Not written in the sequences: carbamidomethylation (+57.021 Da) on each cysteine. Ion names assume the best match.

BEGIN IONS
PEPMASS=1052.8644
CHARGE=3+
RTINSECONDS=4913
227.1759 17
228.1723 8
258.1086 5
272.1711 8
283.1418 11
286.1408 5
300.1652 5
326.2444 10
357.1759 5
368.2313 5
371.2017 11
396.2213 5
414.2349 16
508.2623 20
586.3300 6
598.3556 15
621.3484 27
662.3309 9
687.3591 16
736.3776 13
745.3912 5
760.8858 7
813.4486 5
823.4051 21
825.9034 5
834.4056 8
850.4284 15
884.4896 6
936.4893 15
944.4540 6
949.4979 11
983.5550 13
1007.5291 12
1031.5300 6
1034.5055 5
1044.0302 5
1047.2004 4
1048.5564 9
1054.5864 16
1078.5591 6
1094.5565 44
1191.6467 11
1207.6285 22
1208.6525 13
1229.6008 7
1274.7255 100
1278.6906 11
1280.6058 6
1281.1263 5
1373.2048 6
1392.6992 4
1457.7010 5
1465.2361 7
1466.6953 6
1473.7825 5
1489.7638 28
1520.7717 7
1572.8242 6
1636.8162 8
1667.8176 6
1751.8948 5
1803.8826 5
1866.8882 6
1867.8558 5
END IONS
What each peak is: 300.17 is y2 +H(ox)K | 371.20 is y3 +A | 508.26 is y4 +H | 621.35 is y5 +L | 736.38 is y6 +D | 823.41 is y7 +S | 936.49 is y8 +L | 1007.53 is y9 +A | 1094.56 is y10 +S | 1207.63 is y11 +L | 1278.69 is y12 +A | 1392.70 is y13 +N | 1489.76 is y14 +P | 745.39 is y14^2 | 1636.82 is y15 +M(ox) | 1866.89 is y17 +DD | 1229.60 is y23^2 | 1465.24 is y28^2 | 228.17 is b2 +KV | 414.23 is b4 +AD | 598.36 is b6 +AL | 813.45 is b8 +TN | 884.49 is b9 +A | 983.56 is b10 +V | 1054.59 is b11 +A | 1191.65 is b12 +H | 1520.77 is b15 +VDD | 760.89 is b15^2 | 1667.82 is b16 +M(ox) | 834.41 is b16^2 | 283.14 is y2-NH3 | 396.22 is b4-H2O | 825.90 is b16-NH3^2 | 1031.53 is prec-CH4SO^3 | 1047.20 is prec-NH3^3 | 258.11 is internal-ADA | 286.14 is internal-VAD | 357.18 is internal-VADA
Putative IDs: {"KVADALTNAVAHVDDM(ox)PNALSALSDLHAH(ox)K": 0.75}
Observed mass: 3155.571 Da

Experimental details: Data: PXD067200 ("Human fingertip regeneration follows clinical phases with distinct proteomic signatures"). Source organism: Homo sapiens. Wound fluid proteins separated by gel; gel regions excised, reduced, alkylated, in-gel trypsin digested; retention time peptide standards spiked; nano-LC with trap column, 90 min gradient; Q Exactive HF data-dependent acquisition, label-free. Experimental condition: material: wound fluid; clinical group: fingertip amputation wound; treatment: silicone finger cap. The digesting enzyme was trypsin. Instrument = Q Exactive HF.